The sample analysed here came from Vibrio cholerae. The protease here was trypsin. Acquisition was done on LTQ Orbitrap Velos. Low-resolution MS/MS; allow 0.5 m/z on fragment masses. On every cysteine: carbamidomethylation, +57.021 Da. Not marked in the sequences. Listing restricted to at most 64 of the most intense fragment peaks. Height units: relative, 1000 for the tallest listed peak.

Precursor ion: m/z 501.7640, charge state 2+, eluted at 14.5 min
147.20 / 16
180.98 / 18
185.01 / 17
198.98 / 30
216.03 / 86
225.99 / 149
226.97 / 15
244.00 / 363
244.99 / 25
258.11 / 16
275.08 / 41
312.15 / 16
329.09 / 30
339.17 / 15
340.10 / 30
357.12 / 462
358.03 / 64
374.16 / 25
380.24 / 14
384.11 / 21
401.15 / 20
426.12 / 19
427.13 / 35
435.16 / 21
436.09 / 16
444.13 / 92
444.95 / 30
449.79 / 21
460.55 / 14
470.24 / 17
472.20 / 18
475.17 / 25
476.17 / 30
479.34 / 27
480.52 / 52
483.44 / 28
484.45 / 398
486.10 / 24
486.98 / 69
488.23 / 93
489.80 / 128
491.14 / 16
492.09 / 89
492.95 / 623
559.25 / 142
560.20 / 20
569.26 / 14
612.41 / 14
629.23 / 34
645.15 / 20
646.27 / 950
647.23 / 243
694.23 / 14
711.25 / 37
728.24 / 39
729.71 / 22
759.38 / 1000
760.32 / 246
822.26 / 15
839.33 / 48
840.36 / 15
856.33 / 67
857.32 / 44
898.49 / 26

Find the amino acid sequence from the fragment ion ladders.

The neutral mass calculated from the precursor m/z 501.7640 and charge 2+ is 1001.513 Da.

Series: y; read from: C-terminus; start: water plus a proton (19.018):
y2 275.08: +256.06 = possibly K/Q + K/Q
y3 374.16: +99.08 = V
y4 488.23: +114.07 = N
y5 559.25: +71.02 = A
y6 646.27: +87.02 = S
y7 759.38: +113.11 = L/I
From the final y ion to the full peptide (MH+): 243.14 = a gap that could be D + K/Q, or E + N, or G + W, or R + S

b ladder from the N-terminus, baseline proton = 1.007:
b2 244.00: +242.99 = a gap that could be D + K/Q, or E + N, or G + W, or R + S
b3 357.12: +113.12 = L/I
b4 444.13: +87.01 = S
b? 728.24: +284.11 = a gap that could be F + H, or H + M(+15.99), or K/Q + R
b? 856.33: +128.09 = K/Q
Step from the last b ion to MH+ less water: 128.18 = K/Q

Result: <gap 242.99>LSANV(K/Q)(K/Q), incomplete where a mass is shown. L = Leu or Ile.

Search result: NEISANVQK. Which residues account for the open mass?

242.99 = NE (calculated 243.086)
Its calculated mass is 1001.514 Da, and the precursor gives 1001.513.

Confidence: near certain, 99%
Ion assignments: y(2) (275.08) | y(3) (374.16) | y(4) (488.23) | y(5) (559.25) | y(6) (646.27) | y(7) (759.38) | b(2) (244.00) | b(3) (357.12) | b(4) (444.13) | b(7) (728.24) | b(8) (856.33) | b(2)-H2O (225.99) | b(3)-NH3 (340.10) | b(4)-NH3 (427.13) | b(7)-NH3 (711.25) | b(8)-NH3 (839.33) | a(2) (216.03) | a(3) (329.09) | parent-H2O++ (492.95) | b(3) isotope (358.03) | b(4) isotope (444.95) | y(5) isotope (560.20) | y(6) isotope (647.23) | y(7) isotope (760.32) | b(8)-NH3 isotope (840.36) | b(8) isotope (857.32)